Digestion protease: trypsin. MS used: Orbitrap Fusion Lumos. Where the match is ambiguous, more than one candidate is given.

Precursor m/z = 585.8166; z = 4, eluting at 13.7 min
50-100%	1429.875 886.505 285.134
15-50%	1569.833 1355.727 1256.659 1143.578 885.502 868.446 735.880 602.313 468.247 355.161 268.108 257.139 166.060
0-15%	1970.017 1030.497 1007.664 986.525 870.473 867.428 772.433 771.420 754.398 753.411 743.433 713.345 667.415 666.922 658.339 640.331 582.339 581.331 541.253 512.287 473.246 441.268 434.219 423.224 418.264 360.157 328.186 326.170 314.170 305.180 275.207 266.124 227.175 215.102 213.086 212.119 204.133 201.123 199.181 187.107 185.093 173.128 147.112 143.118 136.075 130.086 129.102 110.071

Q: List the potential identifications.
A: VTGLTEGLVDVILYHQPDDKK
P(correct): 99%

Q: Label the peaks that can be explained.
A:
mz,ion
1143.578,y9
1256.659,y10
735.880,y12(2+)
602.313,y5
1569.833,y13
1355.727,y11
110.071,imm H
1030.497,y8
129.102,y1-18
328.186,int. LVD
275.207,y2
867.428,y7
147.112,y1
1970.017,y17
658.339,b7
753.411,b8-18
187.107,y3-17(2+)
713.345,y6-17
434.219,y7(2+)
201.123,b2
173.128,a2
640.331,b7-18
130.086,y1-17
314.170,int. VDV
771.420,b8
136.075,imm Y
870.473,y15(2+)
441.268,int. DVIL
743.433,a8
Likely co-fragmented peptide: DPLPPLDPQAIKPILK, 3+, precursor 585.69. Ions: b2 213.086, b3 326.170, b4 423.224, y9 1007.664, y13 1429.875